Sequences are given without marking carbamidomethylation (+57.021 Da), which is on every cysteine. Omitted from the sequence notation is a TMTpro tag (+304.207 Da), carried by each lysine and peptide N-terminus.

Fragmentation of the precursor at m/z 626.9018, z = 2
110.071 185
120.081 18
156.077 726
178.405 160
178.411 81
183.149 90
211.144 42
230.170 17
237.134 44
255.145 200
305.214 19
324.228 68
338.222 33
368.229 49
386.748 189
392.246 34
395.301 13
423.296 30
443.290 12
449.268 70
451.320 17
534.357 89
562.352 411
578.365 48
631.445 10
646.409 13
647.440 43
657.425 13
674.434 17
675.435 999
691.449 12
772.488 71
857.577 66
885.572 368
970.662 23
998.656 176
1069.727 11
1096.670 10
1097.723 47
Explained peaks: 156.077 [y_1 +H], 255.145 [y_2 +V], 368.229 [y_3 +L], 578.365 [y_5 +PI], 691.449 [y_6 +L], 392.246 [b_1 +S], 449.268 [b_2 +G], 562.352 [b_3 +I], 675.435 [b_4 +L], 772.488 [b_5 +P], 885.572 [b_6 +I], 998.656 [b_7 +L], 1097.723 [b_8 +V], 237.134 [y_2-H2O], 657.425 [b_4-H2O], 534.357 [a_3], 647.440 [a_4], 857.577 [a_6], 970.662 [a_7], 1069.727 [a_8], 183.149 [int(LP-CO)], 211.144 [int(LP)], 324.228 [int(ILP)], 423.296 [int(PILV)], 110.071 [immonium H], 305.214 [whole tag]
Ranking: {"SGILPILVH": "99%"}
Modified residues: only the fixed ones
Error: +1.2 ppm
Backbone bonds with an ion: 8 of 8
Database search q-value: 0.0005
Protein: Importin subunit alpha-3 (KPNA4, O00629)
Position in protein: 113-121
Organism: Homo sapiens
Precursor neutral mass: 1251.789 Da
Peptide ends: one end was not made by the enzyme

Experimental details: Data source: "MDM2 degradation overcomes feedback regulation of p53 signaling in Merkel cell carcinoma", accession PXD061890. Organism of origin: Homo sapiens. The study tests whether degrading MDM2 (KTX-049, KT-253) activates p53 more potently than inhibiting it (DS-3032) in Merkel cell carcinoma. In this dataset, virus-positive MCC cell lines MKL-1 and WaGa were treated in triplicate with DMSO, KTX-049 or DS-3032 for 1 or 24 h. Their proteomes were profiled by TMT multiplexing, with each run being one fraction of a cell-line plex. The protease here was trypsin. Instrument = Orbitrap Fusion Lumos; fragmentation = HCD.